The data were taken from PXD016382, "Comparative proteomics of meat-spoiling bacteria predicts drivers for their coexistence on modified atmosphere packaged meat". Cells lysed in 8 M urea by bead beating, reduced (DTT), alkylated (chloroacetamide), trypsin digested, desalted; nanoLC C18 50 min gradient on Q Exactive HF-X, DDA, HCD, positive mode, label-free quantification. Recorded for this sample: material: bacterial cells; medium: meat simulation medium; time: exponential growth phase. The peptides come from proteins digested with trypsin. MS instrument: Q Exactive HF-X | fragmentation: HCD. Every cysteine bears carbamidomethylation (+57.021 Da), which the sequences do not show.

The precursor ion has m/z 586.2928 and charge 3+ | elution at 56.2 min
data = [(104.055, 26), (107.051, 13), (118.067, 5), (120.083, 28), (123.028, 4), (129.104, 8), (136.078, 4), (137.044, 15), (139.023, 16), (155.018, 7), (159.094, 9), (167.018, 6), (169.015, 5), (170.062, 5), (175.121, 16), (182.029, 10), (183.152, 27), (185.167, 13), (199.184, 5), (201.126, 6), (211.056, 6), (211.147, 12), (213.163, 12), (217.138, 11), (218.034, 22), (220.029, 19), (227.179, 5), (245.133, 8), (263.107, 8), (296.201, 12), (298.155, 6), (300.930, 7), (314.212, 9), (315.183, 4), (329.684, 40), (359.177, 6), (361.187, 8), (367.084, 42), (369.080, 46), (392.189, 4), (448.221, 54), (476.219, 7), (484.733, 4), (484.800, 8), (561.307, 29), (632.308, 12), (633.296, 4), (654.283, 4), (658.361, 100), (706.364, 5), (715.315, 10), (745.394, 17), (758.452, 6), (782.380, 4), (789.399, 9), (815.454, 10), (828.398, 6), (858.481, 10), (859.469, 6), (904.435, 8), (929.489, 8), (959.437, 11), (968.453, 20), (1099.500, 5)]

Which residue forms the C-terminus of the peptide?
That is arginine (R).

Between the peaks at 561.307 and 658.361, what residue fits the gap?
The spacing of 97.054 matches proline (P), whose residue mass is 97.053.

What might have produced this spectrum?
WKYDLFDMPISGER
Posterior probability: 0.99

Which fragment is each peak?
175.12 [y1], 361.19 [y3], 448.22 [y4], 561.31 [y5], 658.36 [y6], 329.68 [y6^2+], 789.40 [y7], 904.44 [y8], 315.18 [b2], 706.36 [b5], 968.45 [b7], 484.73 [b7^2+], 1099.50 [b8], 298.16 [b2-NH3], 476.22 [b7-NH3^2+], 183.15 [int PI-CO], 201.13 [int IS], 211.15 [int PI], 263.11 [int FD], 392.19 [int YDL], 104.06 [imm M], 120.08 [imm F], 136.08 [imm Y], 159.09 [imm W]

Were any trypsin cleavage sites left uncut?
1 missed: after K2.

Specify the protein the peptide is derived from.
U32 family peptidase (MX635_02365, A0AAW8RAI0, Carnobacterium divergens), residues 202 to 215; the same sequence is also encoded elsewhere (other genes: 1).